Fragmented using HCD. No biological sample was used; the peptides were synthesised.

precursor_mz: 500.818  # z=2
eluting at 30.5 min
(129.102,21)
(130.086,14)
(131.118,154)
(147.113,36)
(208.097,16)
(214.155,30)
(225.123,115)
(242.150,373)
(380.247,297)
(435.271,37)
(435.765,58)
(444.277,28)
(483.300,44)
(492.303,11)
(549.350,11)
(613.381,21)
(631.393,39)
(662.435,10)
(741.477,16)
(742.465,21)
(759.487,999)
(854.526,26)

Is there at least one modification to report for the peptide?
Modifications to report: none.

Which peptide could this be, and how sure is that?
LQPIRFVK
Assignment confidence: 99%

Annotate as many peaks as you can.
759.487 (y6+) | 242.150 (b2+) | 380.247 (y6++) | 225.123 (b2-NH3+) | 435.765 (y7-NH3++) | 147.113 (y1+) | 214.155 (a2+) | 444.277 (y7++) | 854.526 (b7+) | 129.102 (y1-H2O+) | 613.381 (internal-PIRFV) | 742.465 (y6-NH3+) | 130.086 (y1-NH3+) | 492.303 (p-NH3++) | 549.350 (y4+) | 662.435 (y5+)